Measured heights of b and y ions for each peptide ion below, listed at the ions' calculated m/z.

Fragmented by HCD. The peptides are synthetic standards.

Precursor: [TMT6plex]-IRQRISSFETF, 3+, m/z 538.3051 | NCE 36
166.086 56 y1
250.181 2 b2(2+)
267.134 22 y2
343.254 3 b1
392.261 6 b4(2+)
492.319 3 b6(2+)
499.355 2 b2
535.835 15 b7(2+)
609.369 28 b8(2+)
627.414 1 b3
673.891 100 b9(2+)
724.415 9 b10(2+)

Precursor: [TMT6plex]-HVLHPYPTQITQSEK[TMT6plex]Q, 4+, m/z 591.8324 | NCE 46
147.076 17 y1
290.194 1 b3(2+)
317.192 8 y3(2+)
358.724 76 b4(2+)
367.229 48 b1
407.250 25 b5(2+)
466.298 68 b2
488.782 65 b6(2+)
504.334 50 y2
537.308 2 b7(2+)
579.382 100 b3
587.832 8 b8(2+)
633.377 17 y3
651.861 10 b9(2+)
716.440 81 b4
720.409 41 y4
848.468 10 y5
976.557 14 b6

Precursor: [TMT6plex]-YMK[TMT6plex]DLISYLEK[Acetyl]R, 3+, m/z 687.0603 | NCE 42
175.119 45 y1
345.224 64 y2
393.234 17 b1
441.270 7 b3(2+)
474.267 5 y3
498.783 100 b4(2+)
524.274 8 b2
555.325 29 b5(2+)
587.351 7 y4
611.867 21 b6(2+)
655.383 36 b7(2+)
736.915 9 b8(2+)
750.414 8 y5
768.453 7 y10(2+)
793.457 7 b9(2+)
833.974 6 y11(2+)
837.446 24 y6
857.978 4 b10(2+)
943.031 4 b11(2+)
950.531 12 y7
1063.615 19 y8
1178.642 7 y9

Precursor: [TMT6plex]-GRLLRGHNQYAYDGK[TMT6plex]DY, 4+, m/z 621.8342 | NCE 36
182.081 14 y1
222.150 4 b2(2+)
297.108 10 y2
340.552 4 b7(3+)
378.567 21 b8(3+)
413.285 2 b5(2+)
413.711 1 y5(2+)
421.253 100 b9(3+)
441.795 3 b6(2+)
443.293 1 b2
475.607 87 b10(3+)
495.243 3 y6(2+)
499.286 87 b11(3+)
510.325 6 b7(2+)
553.641 13 b12(3+)
567.346 19 b8(2+)
591.983 46 b13(3+)
610.990 6 b14(3+)
631.376 37 b9(2+)
654.366 10 y3
711.387 63 y4
712.907 22 b10(2+)
730.076 9 b15(3+)
748.426 38 b11(2+)
768.419 14 b16(3+)
826.414 54 y5
829.957 5 b12(2+)
887.471 7 b13(2+)
915.982 2 b14(2+)
989.478 27 y6
1060.515 13 y7
1223.578 2 y8

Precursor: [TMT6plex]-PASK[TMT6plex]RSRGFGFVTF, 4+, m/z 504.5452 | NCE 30
166.086 69 y1
267.134 47 y2
333.555 2 b5(3+)
414.600 2 b7(3+)
433.607 1 b8(3+)
482.630 1 b9(3+)
501.637 6 b10(3+)
550.660 69 b11(3+)
583.682 100 b12(3+)
617.365 57 b13(3+)
825.486 6 b11(2+)
875.020 1 b12(2+)

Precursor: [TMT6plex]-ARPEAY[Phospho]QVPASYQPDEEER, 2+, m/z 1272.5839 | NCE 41
175.119 77 y1
301.207 21 b1
304.162 59 y2
433.204 26 y3
457.308 51 b2
562.247 100 y4
683.404 26 b4
696.847 8 b10(2+)
774.326 41 y6
902.385 8 y7
1065.448 12 y8
1125.529 10 b7
1152.480 10 y9
1224.598 19 b8
1320.570 31 y11
1419.639 6 y12

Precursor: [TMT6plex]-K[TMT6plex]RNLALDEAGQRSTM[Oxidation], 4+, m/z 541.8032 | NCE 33
166.053 13 y1
267.101 3 y2
286.529 1 b3(3+)
319.650 1 y5(2+)
324.224 2 b4(3+)
347.903 8 b5(3+)
348.161 4 y6(2+)
383.679 3 y7(2+)
385.597 8 b6(3+)
423.940 100 b7(3+)
466.954 63 b8(3+)
485.832 1 b4(2+)
490.633 33 b9(3+)
509.640 9 b10(3+)
510.234 6 y4
552.326 2 b11(3+)
577.892 7 b6(2+)
604.360 6 b12(3+)
633.371 4 b13(3+)
635.406 33 b7(2+)
638.293 7 y5
667.053 12 b14(3+)
695.314 29 y6
699.927 29 b8(2+)
735.446 5 b9(2+)
763.956 3 b10(2+)
766.351 10 y7
895.394 4 y8
1010.421 1 y9

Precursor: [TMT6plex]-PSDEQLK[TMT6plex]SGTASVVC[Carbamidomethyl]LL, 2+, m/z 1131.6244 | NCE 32
245.186 2 y2
405.217 7 y3
414.255 2 b2
504.285 1 y4
529.282 31 b3
658.325 8 b4
672.382 7 b8(2+)
700.893 4 b9(2+)
751.417 11 b10(2+)
786.383 5 b5
786.935 25 b11(2+)
830.451 58 b12(2+)
879.986 80 b13(2+)
899.467 7 b6
929.520 100 b14(2+)
1009.535 82 b15(2+)
1066.077 38 b16(2+)
1256.725 6 b7
1343.757 4 b8
1363.782 4 y11
1501.826 1 b10
1572.863 3 b11
1659.895 2 b12
1733.967 3 y14
1758.964 2 b13

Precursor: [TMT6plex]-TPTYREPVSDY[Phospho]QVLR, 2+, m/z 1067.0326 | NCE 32
175.119 75 y1
288.203 24 y2
331.218 52 b1
387.271 8 y3
515.330 6 y4
529.318 7 b3
688.356 11 b10(2+)
721.345 3 y11(2+)
758.360 100 y5
802.877 5 y12(2+)
848.483 14 b5
873.387 6 y6
873.901 8 b12(2+)
901.927 46 y14(2+)
923.435 11 b13(2+)
960.419 20 y7
977.525 44 b6
979.977 12 b14(2+)
1156.540 48 y9
1173.646 10 b8
1375.706 49 b10
1802.847 6 y14
1845.862 3 b13
1958.946 4 b14

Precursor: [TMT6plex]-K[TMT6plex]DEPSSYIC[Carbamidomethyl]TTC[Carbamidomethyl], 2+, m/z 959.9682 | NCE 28
179.048 25 y1
280.096 40 y2
381.144 13 y3
541.174 37 y4
551.811 11 b6(2+)
587.428 6 b1
633.343 56 b7(2+)
654.259 8 y5
689.885 93 b8(2+)
702.455 40 b2
769.900 100 b9(2+)
817.322 2 y6
820.424 87 b10(2+)
831.498 24 b3
870.948 70 b11(2+)
1015.582 8 b5
1088.439 11 y9
1102.615 9 b6
1217.481 6 y10
1265.678 20 b7
1378.762 34 b8
1538.792 5 b9

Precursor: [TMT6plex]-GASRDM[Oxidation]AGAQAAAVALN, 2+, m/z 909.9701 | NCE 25
133.061 4 y1
246.145 4 y2
666.830 11 b12(2+)
702.349 30 b13(2+)
716.389 7 b5
751.883 70 b14(2+)
787.401 100 b15(2+)
843.943 70 b16(2+)